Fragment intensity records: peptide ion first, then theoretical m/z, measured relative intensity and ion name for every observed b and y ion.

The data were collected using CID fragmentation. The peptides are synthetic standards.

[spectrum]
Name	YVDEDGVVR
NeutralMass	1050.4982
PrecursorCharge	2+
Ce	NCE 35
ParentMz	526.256
(175.119, 3.00) (y1),(263.139, 23.00) (b2),(274.187, 4.00) (y2),(378.166, 5.00) (b3),(430.277, 7.00) (y4),(444.725, 2.00) (y8^2),(507.209, 6.00) (b4),(545.304, 9.00) (y5),
(622.235, 4.00) (b5),(674.347, 8.00) (y6),(778.325, 3.00) (b7),(789.374, 100.00) (y7),(877.394, 4.00) (b8),(888.442, 3.00) (y8)

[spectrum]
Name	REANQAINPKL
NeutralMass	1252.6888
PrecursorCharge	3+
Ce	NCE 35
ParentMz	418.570
(132.102, 6.00) (y1),(236.150, 4.00) (y4^2),(260.197, 1.00) (y2),(286.151, 4.00) (b2),(292.692, 13.00) (y5^2),(300.148, 43.99) (b5^2),(328.211, 5.00) (y6^2),(335.667, 100.00) (b6^2),
(357.250, 14.00) (y3),(392.240, 34.01) (y7^2),(449.261, 9.00) (y8^2),(471.293, 54.98) (y4),(561.804, 38.99) (b10^2),(584.377, 79.00) (y5),(599.290, 20.00) (b5),(655.414, 23.00) (y6),
(670.327, 13.00) (b6),(783.472, 2.00) (y7),(897.515, 2.00) (y8)

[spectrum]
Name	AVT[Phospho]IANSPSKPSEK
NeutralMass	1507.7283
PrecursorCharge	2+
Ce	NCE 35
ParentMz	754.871
(276.155, 7.00) (y2),(352.127, 8.00) (b3),(363.187, 7.00) (y3),(386.714, 3.00) (y7^2),(430.230, 21.00) (y8^2),(460.240, 60.99) (y4),(465.211, 5.00) (b4),(522.770, 5.00) (y10^2),
(525.255, 3.00) (b10^2),(536.248, 6.00) (b5),(573.781, 2.00) (b11^2),(579.312, 52.98) (y11^2),(588.335, 5.00) (y5),(617.297, 1.00) (b12^2),(675.367, 11.00) (y6),(681.819, 9.00) (b13^2),
(719.353, 10.00) (y13^2),(737.323, 100.00) (b7),(772.420, 33.01) (y7),(834.376, 2.00) (b8),(859.452, 30.00) (y8),(973.495, 25.00) (y9),(1044.532, 58.01) (y10),(1049.503, 12.00) (b10),
(1146.555, 2.00) (b11),(1157.616, 11.00) (y11),(1233.588, 2.00) (b12),(1338.630, 2.00) (y12),(1362.630, 4.00) (b13)

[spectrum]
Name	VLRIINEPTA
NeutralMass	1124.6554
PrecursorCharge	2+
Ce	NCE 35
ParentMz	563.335
(191.103, 1.00) (y2),(213.160, 3.00) (b2),(288.155, 50.00) (y3),(369.261, 17.00) (b3),(417.198, 12.00) (y4),(468.287, 18.01) (b8^2),(518.811, 91.02) (b9^2),(531.241, 30.00) (y5),
(595.429, 30.00) (b5),(644.325, 4.00) (y6),(709.472, 16.00) (b6),(757.409, 10.00) (y7),(838.515, 100.00) (b7),(913.510, 9.00) (y8)

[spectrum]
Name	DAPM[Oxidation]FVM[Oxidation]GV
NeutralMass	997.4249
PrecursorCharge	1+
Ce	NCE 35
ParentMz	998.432
(568.280, 4.00) (y5),(578.228, 5.00) (b5),(677.296, 30.00) (b6),(812.368, 100.00) (y7),(824.332, 28.00) (b7),(881.353, 12.00) (b8),(883.405, 3.00) (y8)

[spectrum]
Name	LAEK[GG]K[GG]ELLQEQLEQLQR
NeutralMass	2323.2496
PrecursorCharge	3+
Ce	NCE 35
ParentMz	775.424
(272.664, 2.00) (y4^2),(278.658, 2.00) (b4^2),(303.178, 14.00) (y2),(314.171, 5.00) (b3),(337.185, 4.00) (y5^2),(393.727, 4.00) (y6^2),(399.727, 8.00) (b5^2),(416.262, 27.00) (y3),
(457.756, 8.00) (y7^2),(464.248, 2.00) (b6^2),(520.790, 6.00) (b7^2),(522.278, 4.00) (y8^2),(544.320, 38.99) (y4),(556.309, 18.99) (b4),(577.332, 47.00) (b8^2),(586.307, 30.00) (y9^2),
(641.362, 46.00) (b9^2),(642.849, 27.00) (y10^2),(673.363, 100.00) (y5),(699.391, 24.00) (y11^2),(705.883, 38.99) (b10^2),(763.912, 54.98) (y12^2),(786.447, 50.98) (y6),(798.447, 12.00) (b5),
(826.454, 46.00) (b12^2),(884.981, 22.00) (y13^2),(890.976, 37.99) (b13^2),(914.505, 42.99) (y7),(927.489, 24.00) (b6),(955.005, 32.01) (b14^2),(1006.050, 17.00) (y14^2),(1011.547, 38.99) (b15^2),
(1040.573, 27.00) (b7),(1043.548, 43.99) (y8),(1070.572, 18.01) (y15^2),(1075.576, 33.01) (b16^2),(1106.090, 8.00) (y16^2),(1153.658, 27.00) (b8),(1171.607, 15.00) (y9),(1281.716, 9.00) (b9),
(1284.691, 6.00) (y10),(1410.759, 4.00) (b10)

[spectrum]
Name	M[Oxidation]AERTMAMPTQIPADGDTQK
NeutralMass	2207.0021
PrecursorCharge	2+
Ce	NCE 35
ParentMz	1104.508
(376.219, 3.00) (y3),(548.267, 16.00) (y5),(663.294, 5.00) (y6),(736.312, 1.00) (b6),(807.349, 3.00) (b7),(831.384, 46.00) (y8),(930.951, 6.00) (y17^2),(938.389, 18.99) (b8),
(944.468, 6.00) (y9),(1030.991, 3.00) (y19^2),(1031.456, 2.00) (b19^2),(1072.527, 100.00) (y10),(1264.548, 8.00) (b11),(1270.627, 18.99) (y12),(1377.632, 40.99) (b12),(1401.668, 4.00) (y13),
(1472.705, 2.00) (y14),(1545.722, 2.00) (b14),(1660.749, 21.00) (b15),(1832.798, 5.00) (b17)

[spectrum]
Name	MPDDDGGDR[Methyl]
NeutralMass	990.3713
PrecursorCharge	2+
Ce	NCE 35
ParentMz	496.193
(189.135, 8.00) (y1),(229.101, 3.00) (b2),(304.162, 4.00) (y2),(344.127, 4.00) (b3),(361.183, 3.00) (y3),(382.146, 5.00) (y7^2),(418.204, 17.00) (y4),(430.673, 100.00) (y8^2),
(459.154, 9.00) (b4),(533.231, 10.00) (y5),(574.181, 8.00) (b5),(631.203, 1.00) (b6),(648.258, 9.00) (y6),(688.224, 1.00) (b7),(763.285, 24.00) (y7),(803.251, 13.00) (b8),
(860.338, 43.99) (y8)